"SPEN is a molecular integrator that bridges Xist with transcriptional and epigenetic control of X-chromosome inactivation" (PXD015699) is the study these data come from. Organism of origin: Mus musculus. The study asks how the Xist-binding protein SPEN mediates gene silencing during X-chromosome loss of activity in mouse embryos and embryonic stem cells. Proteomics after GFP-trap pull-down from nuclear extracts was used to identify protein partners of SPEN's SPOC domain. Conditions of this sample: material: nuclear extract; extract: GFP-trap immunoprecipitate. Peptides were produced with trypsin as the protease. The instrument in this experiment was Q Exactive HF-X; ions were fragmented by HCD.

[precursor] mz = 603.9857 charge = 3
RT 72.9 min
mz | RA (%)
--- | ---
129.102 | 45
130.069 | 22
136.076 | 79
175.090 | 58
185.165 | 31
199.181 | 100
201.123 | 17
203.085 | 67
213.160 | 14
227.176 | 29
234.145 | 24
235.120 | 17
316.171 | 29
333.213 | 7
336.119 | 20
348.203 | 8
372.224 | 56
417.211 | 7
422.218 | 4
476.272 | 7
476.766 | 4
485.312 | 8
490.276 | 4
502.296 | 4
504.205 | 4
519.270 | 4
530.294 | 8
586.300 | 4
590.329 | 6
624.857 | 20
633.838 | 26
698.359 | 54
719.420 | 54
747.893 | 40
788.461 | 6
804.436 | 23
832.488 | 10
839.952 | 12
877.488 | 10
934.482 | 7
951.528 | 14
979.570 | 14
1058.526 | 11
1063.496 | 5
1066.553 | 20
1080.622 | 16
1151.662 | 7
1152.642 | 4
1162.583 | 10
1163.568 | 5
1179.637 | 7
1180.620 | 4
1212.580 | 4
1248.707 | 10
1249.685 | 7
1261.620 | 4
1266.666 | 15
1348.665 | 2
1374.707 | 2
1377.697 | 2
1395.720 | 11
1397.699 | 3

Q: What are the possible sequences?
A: {"MALVESLDYLRGEVSK": "very high"}

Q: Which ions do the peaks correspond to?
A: {"234.145": "y(2) +SK", "333.213": "y(3) +V", "788.461": "y(7)", "951.528": "y(8) +Y", "476.272": "y(8)^2", "1066.553": "y(9) +D", "1179.637": "y(10) +L", "1266.666": "y(11) +S", "633.838": "y(11)^2", "1395.720": "y(12) +E", "698.359": "y(12)^2", "747.893": "y(13)^2 +V", "804.436": "y(14)^2 +L", "839.952": "y(15)^2 +A", "203.085": "b(2) +MA", "316.171": "b(3) +L", "129.102": "y(1)-18", "1377.697": "y(12)-18", "175.090": "a(2)", "185.165": "internal LV-28", "201.123": "internal SL", "213.160": "internal LV", "490.276": "internal YLRG", "136.076": "immonium Y"}
Likely also present: IIYGDPATFLPHLPQK, 3+, precursor 604.00. Ions: b(2) 227.176, y(3) 372.224, y(4) 485.312, y(6) 719.420, y(8) 979.570, y(9) 1080.622, y(10) 1151.662, y(11) 1248.707